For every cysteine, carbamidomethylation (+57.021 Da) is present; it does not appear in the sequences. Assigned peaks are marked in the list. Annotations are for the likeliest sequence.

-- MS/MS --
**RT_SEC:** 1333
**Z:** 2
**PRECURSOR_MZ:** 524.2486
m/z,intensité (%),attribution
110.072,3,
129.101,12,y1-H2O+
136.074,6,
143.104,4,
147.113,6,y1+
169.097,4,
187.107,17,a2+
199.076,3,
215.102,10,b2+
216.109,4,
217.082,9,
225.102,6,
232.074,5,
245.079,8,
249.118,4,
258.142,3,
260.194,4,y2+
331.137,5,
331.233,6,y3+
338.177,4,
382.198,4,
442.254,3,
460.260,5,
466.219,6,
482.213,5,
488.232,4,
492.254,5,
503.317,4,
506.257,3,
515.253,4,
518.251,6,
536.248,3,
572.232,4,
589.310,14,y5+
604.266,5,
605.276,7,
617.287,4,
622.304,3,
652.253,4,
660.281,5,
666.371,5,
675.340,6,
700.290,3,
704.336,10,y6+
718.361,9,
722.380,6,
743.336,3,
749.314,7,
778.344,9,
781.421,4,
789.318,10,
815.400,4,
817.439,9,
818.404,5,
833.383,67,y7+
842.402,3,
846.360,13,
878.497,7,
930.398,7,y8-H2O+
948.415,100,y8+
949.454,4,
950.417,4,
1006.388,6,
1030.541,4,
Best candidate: VDEDEEALK [very strong, 99%]
Modified residues: none | Bond coverage: 7 of 8 | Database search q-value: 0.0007 | Protein match: Charged multivesicular body protein 4a (CHMP4A, Q9BY43) | Location: 207-215 | Measured neutral mass: 1046.483 Da

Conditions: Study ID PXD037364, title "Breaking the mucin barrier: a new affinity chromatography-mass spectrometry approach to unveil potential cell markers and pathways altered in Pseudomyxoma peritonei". The study covers Homo sapiens and Trypanosoma cruzi cruzi. The digestion used trypsin. Analysis was carried out on TripleTOF 6600.